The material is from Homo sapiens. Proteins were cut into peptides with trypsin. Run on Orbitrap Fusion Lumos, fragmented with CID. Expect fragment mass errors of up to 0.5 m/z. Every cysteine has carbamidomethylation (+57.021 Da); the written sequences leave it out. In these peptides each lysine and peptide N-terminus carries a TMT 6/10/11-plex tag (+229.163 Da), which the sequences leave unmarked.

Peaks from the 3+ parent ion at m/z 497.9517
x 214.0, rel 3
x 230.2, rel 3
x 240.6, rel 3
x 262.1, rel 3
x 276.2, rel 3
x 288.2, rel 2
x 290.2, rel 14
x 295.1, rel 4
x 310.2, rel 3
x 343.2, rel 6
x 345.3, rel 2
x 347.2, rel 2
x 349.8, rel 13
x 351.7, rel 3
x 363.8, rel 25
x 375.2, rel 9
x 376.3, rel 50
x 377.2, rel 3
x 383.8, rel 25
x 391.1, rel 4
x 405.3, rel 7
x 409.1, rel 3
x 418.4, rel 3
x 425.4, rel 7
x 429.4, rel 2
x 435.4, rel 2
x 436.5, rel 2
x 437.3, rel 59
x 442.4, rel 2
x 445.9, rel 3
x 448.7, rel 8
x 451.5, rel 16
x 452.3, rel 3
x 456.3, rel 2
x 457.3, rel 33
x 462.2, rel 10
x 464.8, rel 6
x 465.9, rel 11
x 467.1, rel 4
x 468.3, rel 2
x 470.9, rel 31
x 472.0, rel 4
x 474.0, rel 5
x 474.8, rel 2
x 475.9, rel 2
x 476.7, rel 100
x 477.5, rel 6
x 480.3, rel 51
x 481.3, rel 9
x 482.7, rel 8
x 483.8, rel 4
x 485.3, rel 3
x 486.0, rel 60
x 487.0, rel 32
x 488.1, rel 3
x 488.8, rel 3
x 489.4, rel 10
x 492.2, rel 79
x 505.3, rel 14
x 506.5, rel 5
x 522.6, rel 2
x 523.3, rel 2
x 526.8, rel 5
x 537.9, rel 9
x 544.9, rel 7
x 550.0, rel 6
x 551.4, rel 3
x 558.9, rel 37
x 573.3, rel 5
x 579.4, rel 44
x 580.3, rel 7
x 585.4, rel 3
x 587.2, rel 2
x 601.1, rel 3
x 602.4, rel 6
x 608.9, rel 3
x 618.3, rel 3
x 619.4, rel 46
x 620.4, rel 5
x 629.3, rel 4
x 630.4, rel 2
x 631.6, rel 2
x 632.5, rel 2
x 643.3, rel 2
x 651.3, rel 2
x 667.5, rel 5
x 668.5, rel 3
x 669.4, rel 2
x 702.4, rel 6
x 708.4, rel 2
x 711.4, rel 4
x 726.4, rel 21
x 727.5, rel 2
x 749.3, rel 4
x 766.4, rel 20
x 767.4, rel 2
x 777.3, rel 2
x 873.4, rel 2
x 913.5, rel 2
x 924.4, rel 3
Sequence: IHVFM[Oxidation]NEK
Posterior probability: 0.99
Modified residues: oxidation on M5 | Elemental formula: C62[13C]8H112N14[15N]2O17S | Monoisotopic mass: 1490.8321 Da | Matched intensity: 53% | From protein: WD repeat-containing protein 76 (WDR76, Q9H967) | Position in protein: 617-624 | Neutral mass: 1490.833 Da
Fragment ions:
m/z 290.2: b3^2
m/z 343.2: b1
m/z 363.8: b4^2
m/z 376.3: y1
m/z 377.2: y1 M+1
m/z 383.8: y4^2
m/z 437.3: b5^2
m/z 448.7: y5-NH3^2 or y5-H2O^2
m/z 457.3: y5^2
m/z 462.2: b2-H2O
m/z 480.3: b2
m/z 481.3: b2 M+1
m/z 492.2: p-H2O^3
m/z 505.3: y2
m/z 551.4: a3
m/z 558.9: b7^2
m/z 579.4: b3
m/z 580.3: b3 M+1
m/z 619.4: y3
m/z 620.4: y3 M+1
m/z 726.4: b4
m/z 727.5: b4 M+1
m/z 766.4: y4
m/z 767.4: y4 M+1
m/z 873.4: b5
m/z 913.5: y5